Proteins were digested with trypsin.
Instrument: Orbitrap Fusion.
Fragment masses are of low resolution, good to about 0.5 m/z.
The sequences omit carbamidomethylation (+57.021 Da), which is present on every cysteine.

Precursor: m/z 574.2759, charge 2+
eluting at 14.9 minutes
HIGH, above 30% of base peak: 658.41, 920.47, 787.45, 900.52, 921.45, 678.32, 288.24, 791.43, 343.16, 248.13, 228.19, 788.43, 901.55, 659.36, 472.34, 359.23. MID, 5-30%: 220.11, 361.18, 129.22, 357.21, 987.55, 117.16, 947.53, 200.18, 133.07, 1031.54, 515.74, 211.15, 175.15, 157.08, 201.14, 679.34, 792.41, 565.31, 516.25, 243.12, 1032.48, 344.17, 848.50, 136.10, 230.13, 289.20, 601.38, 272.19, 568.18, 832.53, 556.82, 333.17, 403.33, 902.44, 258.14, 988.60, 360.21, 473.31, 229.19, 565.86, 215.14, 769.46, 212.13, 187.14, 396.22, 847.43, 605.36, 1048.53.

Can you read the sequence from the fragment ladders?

The neutral mass calculated from the precursor m/z 574.2759 and charge 2+ is 1146.537 Da.

The y ions, taken from the C-terminus, build up from water plus a proton (19.018):
y1 175.15: +156.13 = R
y2 272.19: +97.04 = P
y3 359.23: +87.04 = S
y4 472.34: +113.11 = L/I
y5 601.38: +129.04 = E
y6 658.41: +57.03 = G
y7 787.45: +129.04 = E
y8 900.52: +113.07 = L/I
y9 987.55: +87.03 = S
From the last y ion up to MH+: 159.99 = C(+57.02)

b series | from N-terminus | start H+ (1.007):
b2 248.13: +247.12 = maybe C(+57.02) + S; order not shown
b3 361.18: +113.05 = L/I

The peptide assignment is CSLEGEISPR, for which the calculated mass is 1146.534 Da. Note that the steps do not separate L from I.

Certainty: very high
Identified fragments: y1+ 175.15, y2+ 272.19, y3+ 359.23, y4+ 472.34, y5+ 601.38, y6+ 658.41, y7+ 787.45, y8+ 900.52, y9+ 987.55, b2+ 248.13, b3+ 361.18, y1-H2O+ 157.08, y7-H2O+ 769.46, b2-H2O+ 230.13, b3-H2O+ 343.16, a1+ 133.07, a2+ 220.11, a3+ 333.17, parent-H2O++ 565.31, y3+ 13C 360.21, y4+ 13C 473.31, y6+ 13C 659.36, y7+ 13C 788.43, y8+ 13C 901.55, y9+ 13C 988.60